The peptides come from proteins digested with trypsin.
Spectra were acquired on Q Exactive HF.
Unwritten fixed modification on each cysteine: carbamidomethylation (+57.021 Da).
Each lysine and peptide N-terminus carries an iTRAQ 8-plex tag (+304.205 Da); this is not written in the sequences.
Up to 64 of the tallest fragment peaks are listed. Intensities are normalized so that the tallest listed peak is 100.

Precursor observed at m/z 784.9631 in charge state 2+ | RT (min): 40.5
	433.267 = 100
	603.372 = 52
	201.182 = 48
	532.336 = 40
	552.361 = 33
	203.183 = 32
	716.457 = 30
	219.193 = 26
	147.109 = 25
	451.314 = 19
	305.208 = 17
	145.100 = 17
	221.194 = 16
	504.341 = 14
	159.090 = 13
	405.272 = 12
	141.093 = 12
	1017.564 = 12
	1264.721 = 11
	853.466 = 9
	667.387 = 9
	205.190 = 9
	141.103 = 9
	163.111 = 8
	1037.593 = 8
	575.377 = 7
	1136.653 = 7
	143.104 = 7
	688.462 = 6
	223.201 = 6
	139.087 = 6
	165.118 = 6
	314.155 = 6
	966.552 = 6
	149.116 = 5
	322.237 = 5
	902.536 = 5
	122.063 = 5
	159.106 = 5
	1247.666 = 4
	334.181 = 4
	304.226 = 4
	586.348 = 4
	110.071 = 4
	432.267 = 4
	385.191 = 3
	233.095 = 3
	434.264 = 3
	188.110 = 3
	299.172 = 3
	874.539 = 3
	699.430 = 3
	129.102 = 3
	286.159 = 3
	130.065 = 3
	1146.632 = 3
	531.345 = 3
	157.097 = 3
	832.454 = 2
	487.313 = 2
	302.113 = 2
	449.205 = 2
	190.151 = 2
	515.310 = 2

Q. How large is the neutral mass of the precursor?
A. (m/z − 1.00728) × 2 = 1567.912 Da.

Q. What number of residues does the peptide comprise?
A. Residues: 8.

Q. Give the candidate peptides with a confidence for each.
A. QVALWDTK 99%

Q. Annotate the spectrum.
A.
451.31 → y_1
552.36 → y_2
667.39 → y_3
853.47 → y_4
966.55 → y_5
1037.59 → y_6
1136.65 → y_7
433.27 → b_1
532.34 → b_2
603.37 → b_3
716.46 → b_4
902.54 → b_5
1017.56 → b_6
515.31 → b_2-NH3
586.35 → b_3-NH3
699.43 → b_4-NH3
405.27 → a_1
504.34 → a_2
575.38 → a_3
688.46 → a_4
874.54 → a_5
302.11 → internal-WD
159.09 → immonium W
305.21 → tag ion

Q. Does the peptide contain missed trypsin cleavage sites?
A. Zero.